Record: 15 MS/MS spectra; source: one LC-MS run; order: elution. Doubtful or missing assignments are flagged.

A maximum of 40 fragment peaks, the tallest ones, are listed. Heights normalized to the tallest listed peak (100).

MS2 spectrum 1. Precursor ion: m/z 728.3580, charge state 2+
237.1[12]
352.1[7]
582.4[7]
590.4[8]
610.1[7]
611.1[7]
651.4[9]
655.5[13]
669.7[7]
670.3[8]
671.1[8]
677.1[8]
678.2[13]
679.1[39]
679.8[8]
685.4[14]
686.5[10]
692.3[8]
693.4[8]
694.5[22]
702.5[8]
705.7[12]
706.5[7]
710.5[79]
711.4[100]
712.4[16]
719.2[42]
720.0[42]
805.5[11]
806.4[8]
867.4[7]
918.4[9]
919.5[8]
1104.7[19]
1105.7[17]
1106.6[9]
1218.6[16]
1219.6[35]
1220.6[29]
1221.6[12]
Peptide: VHN[+0.9840]GEITNEKGEK
Confidence: strong
Other candidates: none
Error: +0.9 ppm
Explained intensity: 33%
Cleavages seen: 7 of 12
Residues whose order the peaks leave open: G4-E5, T7-N8, E9-E12
Peaks accounted for:
237.1[12] b2
352.1[7] b3
582.4[7] ?
590.4[8] y5
610.1[7] ?
611.1[7] ?
651.4[9] b6
655.5[13] b12++
669.7[7] ?
670.3[8] ?
671.1[8] ?
677.1[8] ?
678.2[13] ?
679.1[39] y12++
679.8[8] ?
685.4[14] ?
686.5[10] ?
692.3[8] ?
693.4[8] ?
694.5[22] ?
702.5[8] ?
705.7[12] ?
706.5[7] ?
710.5[79] ?
711.4[100] ?
712.4[16] ?
719.2[42] precursor-H2O++
720.0[42] ?
805.5[11] y7
806.4[8] ?
867.4[7] ?
918.4[9] y8
919.5[8] ?
1104.7[19] y10
1105.7[17] ?
1106.6[9] ?
1218.6[16] ?
1219.6[35] y11
1220.6[29] y11 M+1
1221.6[12] ?

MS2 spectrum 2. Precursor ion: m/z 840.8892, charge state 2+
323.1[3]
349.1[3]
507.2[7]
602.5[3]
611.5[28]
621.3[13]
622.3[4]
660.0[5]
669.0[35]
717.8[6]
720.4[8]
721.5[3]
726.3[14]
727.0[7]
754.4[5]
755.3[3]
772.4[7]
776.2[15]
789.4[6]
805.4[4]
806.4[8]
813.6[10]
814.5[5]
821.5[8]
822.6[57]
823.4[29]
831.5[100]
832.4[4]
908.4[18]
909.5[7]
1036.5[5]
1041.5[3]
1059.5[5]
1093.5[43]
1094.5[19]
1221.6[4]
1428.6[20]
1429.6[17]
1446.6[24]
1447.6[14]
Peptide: EVDDKGQSTVNSADSK picked at isotope +1
Confidence: very strong
Other candidates: none
Explained intensity: 72%
Cleavages seen: 13 of 15
Residues whose order the peaks leave open: S12-A13, S15-K16
Peaks accounted for:
323.1[3] ?
349.1[3] y3
507.2[7] y5
602.5[3] ?
611.5[28] y12++
621.3[13] y6
622.3[4] y6 M+1
660.0[5] y13-H2O++
669.0[35] y13++
717.8[6] ?
720.4[8] y7
721.5[3] y7 M+1
726.3[14] y14++
727.0[7] ?
754.4[5] b7-H2O
755.3[3] ?
772.4[7] b7
776.2[15] y15++
789.4[6] ?
805.4[4] ?
806.4[8] ?
813.6[10] ?
814.5[5] ?
821.5[8] y8
822.6[57] ?
823.4[29] ?
831.5[100] precursor-H2O++
832.4[4] ?
908.4[18] y9
909.5[7] y9 M+1
1036.5[5] y10
1041.5[3] b10-H2O
1059.5[5] b10
1093.5[43] y11
1094.5[19] y11 M+1
1221.6[4] y12
1428.6[20] b14-H2O
1429.6[17] ?
1446.6[24] b14
1447.6[14] b14 M+1

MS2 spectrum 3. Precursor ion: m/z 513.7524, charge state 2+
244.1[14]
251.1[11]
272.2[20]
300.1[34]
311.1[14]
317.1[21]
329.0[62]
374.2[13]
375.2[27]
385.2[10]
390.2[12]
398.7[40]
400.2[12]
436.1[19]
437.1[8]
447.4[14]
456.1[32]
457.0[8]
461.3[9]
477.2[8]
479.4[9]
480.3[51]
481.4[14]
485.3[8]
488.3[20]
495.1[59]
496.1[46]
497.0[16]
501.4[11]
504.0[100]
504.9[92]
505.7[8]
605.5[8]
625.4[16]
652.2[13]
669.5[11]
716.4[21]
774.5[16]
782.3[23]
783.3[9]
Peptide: DN[+0.9840]GNHISIR
Confidence: very strong
Other candidates: none
Error: +1.2 ppm
Explained intensity: 16%
Cleavages seen: 5 of 8
Residues whose order the peaks leave open: G3-N4, S7-R9
Peaks accounted for:
244.1[14] ?
251.1[11] ?
272.2[20] ?
300.1[34] ?
311.1[14] ?
317.1[21] ?
329.0[62] ?
374.2[13] ?
375.2[27] y3
385.2[10] ?
390.2[12] ?
398.7[40] y7++
400.2[12] ?
436.1[19] ?
437.1[8] ?
447.4[14] ?
456.1[32] y8++
457.0[8] ?
461.3[9] ?
477.2[8] ?
479.4[9] ?
480.3[51] ?
481.4[14] ?
485.3[8] ?
488.3[20] y4
495.1[59] ?
496.1[46] ?
497.0[16] ?
501.4[11] ?
504.0[100] ?
504.9[92] ?
505.7[8] ?
605.5[8] ?
625.4[16] y5
652.2[13] b6
669.5[11] ?
716.4[21] ?
774.5[16] ?
782.3[23] ?
783.3[9] ?

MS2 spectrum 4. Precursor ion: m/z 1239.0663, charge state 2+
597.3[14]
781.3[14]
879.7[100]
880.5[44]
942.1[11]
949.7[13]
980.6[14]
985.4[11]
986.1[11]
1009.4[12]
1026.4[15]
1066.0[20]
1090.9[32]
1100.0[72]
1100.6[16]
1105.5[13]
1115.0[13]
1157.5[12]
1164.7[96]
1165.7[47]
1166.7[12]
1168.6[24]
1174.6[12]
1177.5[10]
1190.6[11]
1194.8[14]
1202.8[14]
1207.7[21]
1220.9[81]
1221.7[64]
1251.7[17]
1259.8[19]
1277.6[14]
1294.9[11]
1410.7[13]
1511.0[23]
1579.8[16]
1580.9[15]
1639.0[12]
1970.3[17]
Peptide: YDTQSNEQTGTSPSTPGQHELAK picked at isotope +1
Confidence: strong
Other candidates: YDTQSN[+0.9840]EQTGTSPSTPGQHELAK, very weak
A deamidated peptide is hard to tell from a heavier isotope of the unmodified one.
Explained intensity: 53%
Cleavages seen: 9 of 22
Residues whose order the peaks leave open: Y1-D2, T3-Q4, S5-E7, T9-T11, P13-S14, P16-Q18, H19-K23
Peaks accounted for, assuming the first:
597.3[14] y5
781.3[14] ?
879.7[100] y8
880.5[44] y8 M+1
942.1[11] ?
949.7[13] ?
980.6[14] y9
985.4[11] y19++
986.1[11] ?
1009.4[12] ?
1026.4[15] ?
1066.0[20] ?
1090.9[32] y21-H2O++
1100.0[72] y21++
1100.6[16] ?
1105.5[13] ?
1115.0[13] ?
1157.5[12] ?
1164.7[96] y11
1165.7[47] y11 M+1
1166.7[12] ?
1168.6[24] ?
1174.6[12] ?
1177.5[10] ?
1190.6[11] ?
1194.8[14] ?
1202.8[14] ?
1207.7[21] b11-H2O
1220.9[81] ?
1221.7[64] ?
1251.7[17] y12
1259.8[19] ?
1277.6[14] ?
1294.9[11] ?
1410.7[13] ?
1511.0[23] y15
1579.8[16] b15-H2O
1580.9[15] b15-H2O M+1
1639.0[12] y16
1970.3[17] ?

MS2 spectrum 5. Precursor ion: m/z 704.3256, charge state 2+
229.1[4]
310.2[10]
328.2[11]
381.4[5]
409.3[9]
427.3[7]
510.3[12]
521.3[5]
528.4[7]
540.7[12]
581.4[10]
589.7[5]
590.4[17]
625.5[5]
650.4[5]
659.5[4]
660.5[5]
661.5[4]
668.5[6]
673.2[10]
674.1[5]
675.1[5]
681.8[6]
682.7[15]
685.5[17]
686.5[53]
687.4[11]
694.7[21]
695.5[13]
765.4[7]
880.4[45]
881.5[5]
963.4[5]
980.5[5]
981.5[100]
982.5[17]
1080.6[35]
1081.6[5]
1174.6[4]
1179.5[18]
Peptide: EVVVTN[+0.9840]DETGESK
Confidence: very strong
Other candidates: none
Error: -3.3 ppm
Explained intensity: 68%
Cleavages seen: 8 of 12
Residues whose order the peaks leave open: E1-V2, T9-E11, S12-K13
Peaks accounted for:
229.1[4] b2
310.2[10] b3-H2O
328.2[11] b3
381.4[5] ?
409.3[9] b4-H2O
427.3[7] b4
510.3[12] b5-H2O
521.3[5] y5
528.4[7] b5
540.7[12] y10++
581.4[10] y11-H2O++
589.7[5] ?
590.4[17] y11++
625.5[5] b6-H2O
650.4[5] y6
659.5[4] ?
660.5[5] ?
661.5[4] ?
668.5[6] ?
673.2[10] ?
674.1[5] ?
675.1[5] ?
681.8[6] ?
682.7[15] ?
685.5[17] ?
686.5[53] ?
687.4[11] ?
694.7[21] ?
695.5[13] precursor-H2O++
765.4[7] y7
880.4[45] y8
881.5[5] y8 M+1
963.4[5] y9-H2O
980.5[5] ?
981.5[100] y9
982.5[17] y9 M+1
1080.6[35] y10
1081.6[5] y10 M+1
1174.6[4] b11
1179.5[18] y11

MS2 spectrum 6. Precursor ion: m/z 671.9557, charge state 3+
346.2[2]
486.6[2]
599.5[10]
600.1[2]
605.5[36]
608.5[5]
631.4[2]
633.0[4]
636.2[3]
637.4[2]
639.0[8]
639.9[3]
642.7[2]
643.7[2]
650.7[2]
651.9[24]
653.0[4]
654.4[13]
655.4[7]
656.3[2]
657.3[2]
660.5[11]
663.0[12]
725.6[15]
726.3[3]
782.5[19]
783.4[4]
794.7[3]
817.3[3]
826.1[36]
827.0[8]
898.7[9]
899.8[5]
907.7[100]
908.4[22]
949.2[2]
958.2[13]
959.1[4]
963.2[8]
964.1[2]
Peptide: VTYSNFSN[+0.9840]ETSENHNNR
Confidence: weak
Other candidates: VTYSNFSNETSENHNN[+0.9840]R, very weak; VTYSNFSNETSEN[+0.9840]HNNR, very weak; VTYSNFSNETSENHN[+0.9840]NR, very weak
Localization is not certain.
Peaks accounted for, assuming the first:
346.2[2] b3-H2O
486.6[2] ?
599.5[10] y10-H2O++ or y15-H2O+++
600.1[2] ?
605.5[36] y15+++
608.5[5] y10++
631.4[2] ?
633.0[4] ?
636.2[3] ?
637.4[2] ?
639.0[8] y16+++
639.9[3] ?
642.7[2] ?
643.7[2] ?
650.7[2] ?
651.9[24] y11++
653.0[4] ?
654.4[13] y5
655.4[7] y5 M+1
656.3[2] ?
657.3[2] ?
660.5[11] ?
663.0[12] ?
725.6[15] y12++
726.3[3] ?
782.5[19] y13++
783.4[4] ?
794.7[3] ?
817.3[3] ?
826.1[36] y14++
827.0[8] ?
898.7[9] y15-H2O++ or y15-NH3++
899.8[5] ?
907.7[100] y15++
908.4[22] ?
949.2[2] ?
958.2[13] y16++
959.1[4] ?
963.2[8] ?
964.1[2] ?

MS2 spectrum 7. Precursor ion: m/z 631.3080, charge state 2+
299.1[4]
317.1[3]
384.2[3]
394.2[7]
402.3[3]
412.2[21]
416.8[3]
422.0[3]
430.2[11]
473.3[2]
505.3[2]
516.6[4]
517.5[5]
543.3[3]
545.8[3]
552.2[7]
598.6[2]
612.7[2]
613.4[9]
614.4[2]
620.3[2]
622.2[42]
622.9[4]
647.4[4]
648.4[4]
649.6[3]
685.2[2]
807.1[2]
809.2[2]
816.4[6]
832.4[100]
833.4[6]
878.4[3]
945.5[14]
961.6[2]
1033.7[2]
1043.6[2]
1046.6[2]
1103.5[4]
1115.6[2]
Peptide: SAGTLPDN[+0.9840]GAMVK
Confidence: very strong
Other candidates: none
Error: -0.4 ppm
Explained intensity: 72%
Cleavages seen: 7 of 12
Residues whose order the peaks leave open: S1-A2, P6-D7, G9-V12
Peaks accounted for:
299.1[4] b4-H2O
317.1[3] b4
384.2[3] ?
394.2[7] ?
402.3[3] a5
412.2[21] b5-H2O
416.8[3] y8++
422.0[3] ?
430.2[11] b5
473.3[2] y9++
505.3[2] y5
516.6[4] ?
517.5[5] ?
543.3[3] ?
545.8[3] ?
552.2[7] ?
598.6[2] ?
612.7[2] ?
613.4[9] ?
614.4[2] ?
620.3[2] y6
622.2[42] precursor-H2O++
622.9[4] ?
647.4[4] ?
648.4[4] ?
649.6[3] ?
685.2[2] ?
807.1[2] ?
809.2[2] ?
816.4[6] ?
832.4[100] y8
833.4[6] y8 M+1
878.4[3] ?
945.5[14] y9
961.6[2] ?
1033.7[2] ?
1043.6[2] ?
1046.6[2] y10
1103.5[4] y11
1115.6[2] b12

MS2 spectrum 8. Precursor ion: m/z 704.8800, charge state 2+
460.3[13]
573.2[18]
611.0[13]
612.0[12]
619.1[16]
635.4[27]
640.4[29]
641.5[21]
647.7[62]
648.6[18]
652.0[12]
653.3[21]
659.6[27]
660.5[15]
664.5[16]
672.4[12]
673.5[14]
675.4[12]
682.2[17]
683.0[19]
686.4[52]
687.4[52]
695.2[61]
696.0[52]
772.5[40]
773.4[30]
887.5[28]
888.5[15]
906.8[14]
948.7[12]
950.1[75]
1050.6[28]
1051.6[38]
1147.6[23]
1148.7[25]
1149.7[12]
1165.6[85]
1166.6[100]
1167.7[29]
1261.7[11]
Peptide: IKDYDAQIAELK picked at isotope +2
Confidence: weak
Other candidates: IKDYDAQ[+0.9840]IAELK picked at isotope +1, very weak
A deamidated peptide is hard to tell from a heavier isotope of the unmodified one.
Peaks accounted for, assuming the first:
460.3[13] y4
573.2[18] ?
611.0[13] ?
612.0[12] ?
619.1[16] ?
635.4[27] b5
640.4[29] ?
641.5[21] ?
647.7[62] y11++
648.6[18] ?
652.0[12] ?
653.3[21] ?
659.6[27] ?
660.5[15] ?
664.5[16] ?
672.4[12] ?
673.5[14] ?
675.4[12] ?
682.2[17] ?
683.0[19] ?
686.4[52] ?
687.4[52] ?
695.2[61] precursor-H2O++
696.0[52] ?
772.5[40] y7
773.4[30] ?
887.5[28] y8
888.5[15] y8 M+1
906.8[14] ?
948.7[12] ?
950.1[75] ?
1050.6[28] y9
1051.6[38] ?
1147.6[23] b10
1148.7[25] ?
1149.7[12] ?
1165.6[85] y10
1166.6[100] ?
1167.7[29] ?
1261.7[11] ?

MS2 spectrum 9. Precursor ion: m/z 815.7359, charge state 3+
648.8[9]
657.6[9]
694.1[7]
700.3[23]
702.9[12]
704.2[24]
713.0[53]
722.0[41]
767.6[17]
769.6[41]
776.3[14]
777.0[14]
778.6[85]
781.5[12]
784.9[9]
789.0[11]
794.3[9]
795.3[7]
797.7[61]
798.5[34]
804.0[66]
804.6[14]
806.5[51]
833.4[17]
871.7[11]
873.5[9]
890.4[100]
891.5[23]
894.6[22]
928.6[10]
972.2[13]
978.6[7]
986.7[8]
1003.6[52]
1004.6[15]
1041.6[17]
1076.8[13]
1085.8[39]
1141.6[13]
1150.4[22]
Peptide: GTVVSHSIIM[+15.9949]N[+0.9840]GTQIGENSNIEK
Confidence: strong
Other candidates: none
Error: +0.2 ppm
Explained intensity: 61%
Cleavages seen: 11 of 22
Residues whose order the peaks leave open: G1-I8, N11-Q14, N20-I21
Peaks accounted for:
648.8[9] ?
657.6[9] ?
694.1[7] y13-H2O++
700.3[23] ?
702.9[12] y13++
704.2[24] ?
713.0[53] b14-H2O++
722.0[41] b14++
767.6[17] ?
769.6[41] b15-H2O++
776.3[14] y14++
777.0[14] ?
778.6[85] b15++
781.5[12] b8
784.9[9] ?
789.0[11] ?
794.3[9] ?
795.3[7] ?
797.7[61] ?
798.5[34] ?
804.0[66] ?
804.6[14] ?
806.5[51] ?
833.4[17] y7
871.7[11] b17++
873.5[9] y8-NH3
890.4[100] y8
891.5[23] y8 M+1
894.6[22] b9
928.6[10] b18++
972.2[13] b19++
978.6[7] ?
986.7[8] ?
1003.6[52] y9
1004.6[15] y9 M+1
1041.6[17] b10
1076.8[13] ?
1085.8[39] b21++
1141.6[13] ?
1150.4[22] b22++

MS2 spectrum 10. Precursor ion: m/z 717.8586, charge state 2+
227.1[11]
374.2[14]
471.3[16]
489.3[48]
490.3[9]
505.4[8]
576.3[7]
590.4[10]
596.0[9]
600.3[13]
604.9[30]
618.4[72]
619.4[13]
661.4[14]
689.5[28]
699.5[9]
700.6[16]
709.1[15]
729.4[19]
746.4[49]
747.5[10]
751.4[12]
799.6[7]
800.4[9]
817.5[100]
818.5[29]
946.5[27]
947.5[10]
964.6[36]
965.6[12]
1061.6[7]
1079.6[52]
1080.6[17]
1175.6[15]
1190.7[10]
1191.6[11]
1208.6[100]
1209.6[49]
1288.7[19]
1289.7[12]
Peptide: IIEDFAQEN[+0.9840]NIK
Confidence: strong
Other candidates: IIEDFAQENN[+0.9840]IK, very weak
Localization is not certain.
Error: -0.8 ppm
Explained intensity: 88%
Cleavages seen: 8 of 11
Residues whose order the peaks leave open: Q7-E8, N9-N10
Peaks accounted for, assuming the first:
227.1[11] ?
374.2[14] ?
471.3[16] b4
489.3[48] y4
490.3[9] y4 M+1
505.4[8] ?
576.3[7] ?
590.4[10] a5
596.0[9] y10-H2O++
600.3[13] b5-H2O or y5-H2O
604.9[30] y10++
618.4[72] y5 or b5
619.4[13] ?
661.4[14] y11++ or a6
689.5[28] b6
699.5[9] ?
700.6[16] ?
709.1[15] precursor-H2O++
729.4[19] y6-NH3
746.4[49] y6
747.5[10] y6 M+1
751.4[12] ?
799.6[7] ?
800.4[9] b7-NH3 or y7-NH3
817.5[100] y7
818.5[29] y7 M+1
946.5[27] b8
947.5[10] ?
964.6[36] y8
965.6[12] y8 M+1
1061.6[7] ?
1079.6[52] y9
1080.6[17] y9 M+1
1175.6[15] b10
1190.7[10] y10-H2O
1191.6[11] y10-NH3
1208.6[100] y10
1209.6[49] y10 M+1
1288.7[19] b11
1289.7[12] b11 M+1

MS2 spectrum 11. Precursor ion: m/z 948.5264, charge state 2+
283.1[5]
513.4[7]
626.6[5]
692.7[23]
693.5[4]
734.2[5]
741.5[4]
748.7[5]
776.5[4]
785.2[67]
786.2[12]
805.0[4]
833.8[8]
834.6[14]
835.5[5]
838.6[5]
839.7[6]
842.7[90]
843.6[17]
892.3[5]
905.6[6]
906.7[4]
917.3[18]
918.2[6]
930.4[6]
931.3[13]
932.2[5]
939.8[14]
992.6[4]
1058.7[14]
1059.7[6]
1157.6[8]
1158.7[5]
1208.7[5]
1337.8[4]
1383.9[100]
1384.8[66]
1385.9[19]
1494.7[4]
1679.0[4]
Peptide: LVN[+0.9840]GKPEVDTQLQALAAK
Confidence: moderate
Other candidates: none
Peaks accounted for:
283.1[5] ?
513.4[7] b5
626.6[5] ?
692.7[23] y13++
693.5[4] ?
734.2[5] ?
741.5[4] ?
748.7[5] ?
776.5[4] ?
785.2[67] y15++
786.2[12] ?
805.0[4] ?
833.8[8] ?
834.6[14] ?
835.5[5] ?
838.6[5] b8
839.7[6] ?
842.7[90] y8 or y16++
843.6[17] ?
892.3[5] y17++
905.6[6] ?
906.7[4] ?
917.3[18] ?
918.2[6] ?
930.4[6] ?
931.3[13] ?
932.2[5] ?
939.8[14] precursor-H2O++
992.6[4] ?
1058.7[14] y10
1059.7[6] y10 M+1
1157.6[8] y11
1158.7[5] y11 M+1
1208.7[5] ?
1337.8[4] ?
1383.9[100] y13
1384.8[66] y13 M+1
1385.9[19] ?
1494.7[4] b14
1679.0[4] b16

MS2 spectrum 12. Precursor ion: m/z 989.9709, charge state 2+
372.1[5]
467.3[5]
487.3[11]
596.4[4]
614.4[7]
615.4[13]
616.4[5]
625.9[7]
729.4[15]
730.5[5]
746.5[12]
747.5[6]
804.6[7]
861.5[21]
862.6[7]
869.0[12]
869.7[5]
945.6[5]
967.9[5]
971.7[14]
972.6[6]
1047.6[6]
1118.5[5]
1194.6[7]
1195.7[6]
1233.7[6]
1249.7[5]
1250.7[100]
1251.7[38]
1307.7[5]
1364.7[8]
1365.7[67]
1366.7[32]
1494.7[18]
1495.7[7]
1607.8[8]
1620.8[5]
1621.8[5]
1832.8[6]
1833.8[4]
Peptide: EIELEDPYEN[+0.9840]MGAQLVK
Confidence: strong
Other candidates: none
Error: +1.6 ppm
Explained intensity: 82%
Cleavages seen: 9 of 16
Residues whose order the peaks leave open: E1-I2, P7-E9, G12-Q14, L15-K17
Peaks accounted for:
372.1[5] b3
467.3[5] b4-H2O
487.3[11] ?
596.4[4] b5-H2O
614.4[7] b5
615.4[13] y6
616.4[5] y6 M+1
625.9[7] y11++
729.4[15] b6
730.5[5] b6 M+1
746.5[12] y7
747.5[6] y7 M+1
804.6[7] y14++
861.5[21] y8
862.6[7] y8 M+1
869.0[12] y15++
869.7[5] ?
945.6[5] ?
967.9[5] ?
971.7[14] ?
972.6[6] ?
1047.6[6] ?
1118.5[5] b9
1194.6[7] ?
1195.7[6] ?
1233.7[6] ?
1249.7[5] ?
1250.7[100] y11
1251.7[38] y11 M+1
1307.7[5] ?
1364.7[8] b11
1365.7[67] y12
1366.7[32] y12 M+1
1494.7[18] y13
1495.7[7] y13 M+1
1607.8[8] y14
1620.8[5] b14
1621.8[5] b14 M+1
1832.8[6] ?
1833.8[4] ?

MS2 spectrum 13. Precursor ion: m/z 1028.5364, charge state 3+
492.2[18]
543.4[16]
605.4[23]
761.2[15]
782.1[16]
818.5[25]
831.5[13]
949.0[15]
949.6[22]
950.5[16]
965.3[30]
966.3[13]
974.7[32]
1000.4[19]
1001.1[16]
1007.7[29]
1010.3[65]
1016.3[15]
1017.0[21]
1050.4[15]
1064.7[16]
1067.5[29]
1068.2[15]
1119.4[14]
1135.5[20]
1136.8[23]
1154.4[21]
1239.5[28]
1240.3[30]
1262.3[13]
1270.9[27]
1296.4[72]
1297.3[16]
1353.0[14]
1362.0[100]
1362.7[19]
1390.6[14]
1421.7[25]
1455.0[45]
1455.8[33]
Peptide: KDLGEPPLVTPSSQIVGTQAVM[+15.9949]NVLMGER picked at isotope +1
Confidence: very strong
Other candidates: none
Explained intensity: 71%
Cleavages seen: 14 of 28
Residues whose order the peaks leave open: K1-E5, P6-V9, P11-I15, G17-Q19, N23-V24
Peaks accounted for:
492.2[18] y4
543.4[16] b5
605.4[23] y5
761.2[15] y14++
782.1[16] b15++
818.5[25] y7
831.5[13] b16++
949.0[15] ?
949.6[22] b9
950.5[16] b9 M+1
965.3[30] y8
966.3[13] y8 M+1
974.7[32] b19++
1000.4[19] ?
1001.1[16] ?
1007.7[29] ?
1010.3[65] b20++
1016.3[15] ?
1017.0[21] y19++
1050.4[15] ?
1064.7[16] y9
1067.5[29] y20++
1068.2[15] ?
1119.4[14] ?
1135.5[20] y10
1136.8[23] ?
1154.4[21] ?
1239.5[28] b24++
1240.3[30] ?
1262.3[13] ?
1270.9[27] y24++
1296.4[72] b25++
1297.3[16] ?
1353.0[14] b26-H2O++
1362.0[100] b26++
1362.7[19] ?
1390.6[14] b27++
1421.7[25] y13
1455.0[45] b28++
1455.8[33] ?

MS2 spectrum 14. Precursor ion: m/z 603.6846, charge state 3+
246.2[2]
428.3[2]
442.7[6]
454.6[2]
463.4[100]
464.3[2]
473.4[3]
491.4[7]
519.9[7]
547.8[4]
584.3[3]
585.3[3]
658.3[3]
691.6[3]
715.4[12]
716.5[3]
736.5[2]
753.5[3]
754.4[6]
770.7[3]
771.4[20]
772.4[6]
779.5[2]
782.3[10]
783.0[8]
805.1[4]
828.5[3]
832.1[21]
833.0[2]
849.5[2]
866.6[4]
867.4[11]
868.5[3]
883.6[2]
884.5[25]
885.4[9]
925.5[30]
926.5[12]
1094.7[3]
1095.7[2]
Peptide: ISNIN[+0.9840]DILPLLEQVVK
Confidence: strong
Other candidates: ISN[+0.9840]INDILPLLEQVVK, very weak
Localization is not certain.
Error: +1.4 ppm
Explained intensity: 92%
Cleavages seen: 10 of 15
Residues whose order the peaks leave open: I1-S2, N3-I4, N5-D6, L11-E12, Q13-V14
Peaks accounted for, assuming the first:
246.2[2] y2
428.3[2] b4
442.7[6] b8++
454.6[2] ?
463.4[100] y8++
464.3[2] ?
473.4[3] y4
491.4[7] b9++
519.9[7] y9++
547.8[4] b10++
584.3[3] y5-H2O
585.3[3] ?
658.3[3] b6
691.6[3] y12++
715.4[12] y6
716.5[3] y6 M+1
736.5[2] ?
753.5[3] b7-H2O
754.4[6] b7-NH3
770.7[3] ?
771.4[20] b7
772.4[6] b7 M+1
779.5[2] ?
782.3[10] b14++
783.0[8] ?
805.1[4] y14++
828.5[3] y7
832.1[21] b15++
833.0[2] ?
849.5[2] ?
866.6[4] b8-H2O
867.4[11] b8-NH3
868.5[3] b8-NH3 M+1
883.6[2] ?
884.5[25] b8
885.4[9] b8 M+1
925.5[30] y8
926.5[12] y8 M+1
1094.7[3] b10
1095.7[2] b10 M+1

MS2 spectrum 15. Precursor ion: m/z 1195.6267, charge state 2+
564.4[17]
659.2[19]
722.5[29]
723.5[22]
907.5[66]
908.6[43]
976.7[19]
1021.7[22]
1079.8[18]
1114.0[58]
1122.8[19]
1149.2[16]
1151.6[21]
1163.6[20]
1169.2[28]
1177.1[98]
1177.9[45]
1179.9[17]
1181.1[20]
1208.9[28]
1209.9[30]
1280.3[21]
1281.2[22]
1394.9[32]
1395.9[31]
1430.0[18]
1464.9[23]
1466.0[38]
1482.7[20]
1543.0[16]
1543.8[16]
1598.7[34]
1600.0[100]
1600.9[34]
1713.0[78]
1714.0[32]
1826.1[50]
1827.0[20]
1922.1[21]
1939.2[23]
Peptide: VYEATILGFDASTLN[+0.9840]ASALLYR picked at isotope +1
Confidence: strong
Other candidates: none
Explained intensity: 45%
Cleavages seen: 10 of 21
Residues whose order the peaks leave open: V1-T5, D10-A11, L14-A16, S17-L19, L20-R22
Peaks accounted for:
564.4[17] b5
659.2[19] ?
722.5[29] y6
723.5[22] ?
907.5[66] ?
908.6[43] ?
976.7[19] b9-H2O
1021.7[22] y9
1079.8[18] ?
1114.0[58] ?
1122.8[19] y10
1149.2[16] ?
1151.6[21] ?
1163.6[20] ?
1169.2[28] ?
1177.1[98] ?
1177.9[45] ?
1179.9[17] ?
1181.1[20] ?
1208.9[28] ?
1209.9[30] y11
1280.3[21] ?
1281.2[22] ?
1394.9[32] ?
1395.9[31] y13
1430.0[18] ?
1464.9[23] b14-NH3
1466.0[38] ?
1482.7[20] ?
1543.0[16] y14
1543.8[16] y14 M+1
1598.7[34] ?
1600.0[100] y15
1600.9[34] y15 M+1
1713.0[78] y16
1714.0[32] y16 M+1
1826.1[50] y17
1827.0[20] y17 M+1
1922.1[21] b19-NH3
1939.2[23] b19

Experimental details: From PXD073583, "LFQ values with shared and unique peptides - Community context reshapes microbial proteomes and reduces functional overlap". Sample conditions: medium: YCFA medium. For digestion, trypsin was used. Fragmentation type: CID. Fragment m/z values are accurate only to about 0.5.